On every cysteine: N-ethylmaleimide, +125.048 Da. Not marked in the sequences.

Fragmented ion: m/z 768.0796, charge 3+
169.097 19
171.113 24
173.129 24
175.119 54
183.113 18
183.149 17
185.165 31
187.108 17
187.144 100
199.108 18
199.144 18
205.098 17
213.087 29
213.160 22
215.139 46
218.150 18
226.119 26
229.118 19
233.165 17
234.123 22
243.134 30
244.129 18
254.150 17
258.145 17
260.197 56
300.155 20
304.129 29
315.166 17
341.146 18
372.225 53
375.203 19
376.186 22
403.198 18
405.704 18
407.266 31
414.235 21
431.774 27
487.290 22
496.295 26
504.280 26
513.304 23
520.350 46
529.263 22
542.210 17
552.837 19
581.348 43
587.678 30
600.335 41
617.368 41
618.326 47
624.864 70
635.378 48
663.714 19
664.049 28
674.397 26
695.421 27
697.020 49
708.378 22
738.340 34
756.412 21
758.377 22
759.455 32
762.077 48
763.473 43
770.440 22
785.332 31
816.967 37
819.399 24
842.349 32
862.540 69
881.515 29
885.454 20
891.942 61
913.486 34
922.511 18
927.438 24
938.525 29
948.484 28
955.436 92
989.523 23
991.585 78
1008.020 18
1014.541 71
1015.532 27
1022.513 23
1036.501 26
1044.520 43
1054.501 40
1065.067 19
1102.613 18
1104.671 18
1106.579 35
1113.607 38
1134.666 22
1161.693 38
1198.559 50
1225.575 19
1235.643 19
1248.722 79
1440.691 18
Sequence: [Gln->pyro-Glu]-QSDLDKDGLVSGLEVKDIFIK
Confidence: 0.99
Modified residues: cyclisation to pyroglutamate on the N-terminus
Molecular formula: C103H168N24O35
Monoisotopic mass: 2301.2104 Da
Residues the ladder does not order: Q1-D3, I20-K21
Peak annotations: 169.097 int VS-H2O; 171.113 int GL; 185.165 int LV-CO; 187.108 int VS; 213.160 int LV; 215.139 int LE-CO; 229.118 int DL; 243.134 int LE; 244.129 int DK; 258.145 int SGL; 260.197 y2; 300.155 int GLE; 376.186 int DIF; 407.266 y3; 414.235 int KDGL; 431.774 y7^2+; 487.290 y8-H2O^2+; 496.295 y8^2+; 504.280 int KDIF; 520.350 y4; 542.210 b5; 552.837 y9^2+; 581.348 y10^2+; 617.368 y5-H2O; 624.864 y11^2+; 635.378 y5; 663.714 y18^3+; 664.049 y18^3+ M+1; 674.397 y12^2+; 759.455 y14^2+; 762.077 parent-H2O^3+; 763.473 y6; 785.332 b7; 816.967 y15^2+; 842.349 b8; 862.540 y7; 891.942 b17^2+; 927.438 a9; 938.525 y17^2+; 948.484 b18^2+; 955.436 b9; 991.585 y8; 1036.501 b10-H2O; 1054.501 b10; 1104.671 y9; 1161.693 y10; 1198.559 b12; 1248.722 y11; 1440.691 b14

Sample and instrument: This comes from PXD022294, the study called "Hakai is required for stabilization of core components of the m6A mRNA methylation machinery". The sample comes from Drosophila melanogaster. The protease here was trypsin. Peptides were fragmented with HCD and the spectra were recorded on Q Exactive Plus.